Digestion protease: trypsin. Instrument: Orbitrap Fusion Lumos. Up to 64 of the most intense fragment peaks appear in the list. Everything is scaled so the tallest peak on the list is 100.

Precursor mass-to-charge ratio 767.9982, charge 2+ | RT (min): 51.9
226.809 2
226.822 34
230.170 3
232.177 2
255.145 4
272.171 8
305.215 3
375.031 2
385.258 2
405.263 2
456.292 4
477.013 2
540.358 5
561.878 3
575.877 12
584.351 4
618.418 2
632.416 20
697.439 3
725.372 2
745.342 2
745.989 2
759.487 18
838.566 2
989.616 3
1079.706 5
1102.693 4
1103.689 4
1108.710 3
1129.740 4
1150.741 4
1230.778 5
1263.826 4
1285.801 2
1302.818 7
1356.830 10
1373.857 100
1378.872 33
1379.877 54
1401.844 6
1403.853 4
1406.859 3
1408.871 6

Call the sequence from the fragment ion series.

From precursor m/z 767.9982 and charge 2+, the neutral mass comes to 1533.982 Da.

From the C-terminus, the y series, with water plus one proton (19.018) as its origin:
y2 272.171: +253.153 = a gap consistent with P + R
y3 385.258: +113.087 = L/I
y4 456.292: +71.034 = A
y5 584.351: +128.059 = Q
y6 697.439: +113.088 = L/I
y7 1129.740: +432.301 = K(+304.21)
Between the last y ion and the whole peptide (MH+): 405.25 = T with the terminal +304.21

b ions in order from the N-terminus, measured from a proton (1.007):
b2 838.566: +837.559 = a gap consistent with K(+304.21) + T, after taking off the terminal +304.21
b4 1079.706: +241.140 = a gap consistent with L/I + Q
b5 1150.741: +71.035 = A
b6 1263.826: +113.085 = L/I
From the last b ion to the whole peptide (MH+, less water): 253.15 = a gap consistent with P + R

The steps fix (tmtpro)-TK(tmtpro)LQAL[253.153], where a mass stands for residues that they leave open. Leu and Ile weigh the same, so both are written L.

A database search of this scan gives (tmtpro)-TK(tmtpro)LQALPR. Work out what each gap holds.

253.153 Da is PR, whose residues add up to 253.154.
Whole peptide: calculated 1533.985 Da, measured 1533.982.

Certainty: 0.99
Matched peaks: [(255.145, "y2-NH3"), (272.171, "y2"), (305.215, "intact tag"), (385.258, "y3"), (456.292, "y4"), (540.358, "b4^2"), (575.877, "b5^2"), (584.351, "y5"), (632.416, "b6^2"), (697.439, "y6"), (759.487, "p-NH3^2"), (838.566, "b2"), (1079.706, "b4"), (1129.740, "y7"), (1150.741, "b5"), (1263.826, "b6")]